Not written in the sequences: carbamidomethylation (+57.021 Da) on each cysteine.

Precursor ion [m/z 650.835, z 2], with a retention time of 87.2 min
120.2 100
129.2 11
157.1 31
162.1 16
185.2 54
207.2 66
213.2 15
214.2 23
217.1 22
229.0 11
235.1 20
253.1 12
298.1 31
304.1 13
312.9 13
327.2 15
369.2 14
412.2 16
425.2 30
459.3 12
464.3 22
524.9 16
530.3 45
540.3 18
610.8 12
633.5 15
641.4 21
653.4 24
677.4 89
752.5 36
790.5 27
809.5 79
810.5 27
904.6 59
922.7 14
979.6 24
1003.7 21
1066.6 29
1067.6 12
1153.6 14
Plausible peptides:
- FSSGLGVLDFMK - 99%
Mods: none; Calculated monoisotopic mass: 1299.6533 Da; Share of listed intensity explained: 42%; Bonds covered: 9 of 11; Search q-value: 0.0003; From protein: Histidinol dehydrogenase (hisD, A0AAX3WNW1); Position in protein: 379-390; Observed mass: 1299.655 Da; Order taken from the database: F10-K12
Interpreted peaks: 809.5 y7, 207.2 a2, 752.5 y6, 425.2 y3, 1066.6 y10, 810.5 y7 isotope, 653.4 y5, 979.6 y9, 217.1 b2-H2O, 464.3 a5, 235.1 b2, 540.3 y4, 524.9 y10-H2O++, 1153.6 y11, 922.7 y8, 304.1 b3-H2O, 1067.6 y10 isotope, 129.2 y1-H2O

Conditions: The sample material stems from Methylorubrum extorquens PA1. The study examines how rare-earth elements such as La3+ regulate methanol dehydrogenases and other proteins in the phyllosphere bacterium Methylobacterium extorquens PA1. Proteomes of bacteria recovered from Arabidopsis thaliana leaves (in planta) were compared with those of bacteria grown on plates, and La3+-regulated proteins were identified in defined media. Conditions of this sample: strain: PA1; material: bacterial cells. The peptides result from digestion with trypsin. How were the spectra acquired? On Orbitrap Fusion, using HCD. Low-resolution MS/MS; allow 0.5 m/z on fragment masses.